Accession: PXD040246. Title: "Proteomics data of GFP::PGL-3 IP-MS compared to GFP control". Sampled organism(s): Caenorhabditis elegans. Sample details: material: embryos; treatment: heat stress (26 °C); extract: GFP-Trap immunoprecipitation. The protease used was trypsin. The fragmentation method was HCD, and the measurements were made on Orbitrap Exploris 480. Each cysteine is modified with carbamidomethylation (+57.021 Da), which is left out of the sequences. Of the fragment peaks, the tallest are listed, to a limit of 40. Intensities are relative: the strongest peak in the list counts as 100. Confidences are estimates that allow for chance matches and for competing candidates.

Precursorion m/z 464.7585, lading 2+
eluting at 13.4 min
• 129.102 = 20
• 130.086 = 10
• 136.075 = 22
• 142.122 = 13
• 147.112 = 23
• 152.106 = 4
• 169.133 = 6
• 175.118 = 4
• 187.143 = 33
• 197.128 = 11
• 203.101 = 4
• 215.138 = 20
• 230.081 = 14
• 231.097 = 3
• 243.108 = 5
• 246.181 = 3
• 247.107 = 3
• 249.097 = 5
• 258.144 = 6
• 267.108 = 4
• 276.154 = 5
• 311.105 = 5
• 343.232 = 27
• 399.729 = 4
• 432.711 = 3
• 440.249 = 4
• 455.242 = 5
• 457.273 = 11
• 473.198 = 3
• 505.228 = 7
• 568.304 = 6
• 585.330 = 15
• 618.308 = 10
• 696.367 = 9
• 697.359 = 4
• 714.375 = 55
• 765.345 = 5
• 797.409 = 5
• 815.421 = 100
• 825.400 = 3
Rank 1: ITEQNPVK
ID confidence: 0.99
Molecular formula: C40H69N11O14
Theoretical neutral mass: 927.5025 Da
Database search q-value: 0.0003
Protein's organism: Caenorhabditis elegans
Order not shown by the fragments: none
Marked peaks: 129.10 (y1-H2O) | 130.09 (y1-NH3) | 147.11 (y1) | 187.14 (a2) | 197.13 (b2-H2O) | 203.10 (int(TE-CO)) | 215.14 (b2) | 231.10 (int(TE)) | 243.11 (int(QN)) | 246.18 (y2) | 343.23 (y3) | 440.25 (y4-NH3) | 457.27 (y4) | 473.20 (int(TEQN)) | 568.30 (y5-NH3) | 585.33 (y5) | 696.37 (y6-H2O) | 714.38 (y6) | 797.41 (y7-H2O) | 815.42 (y7)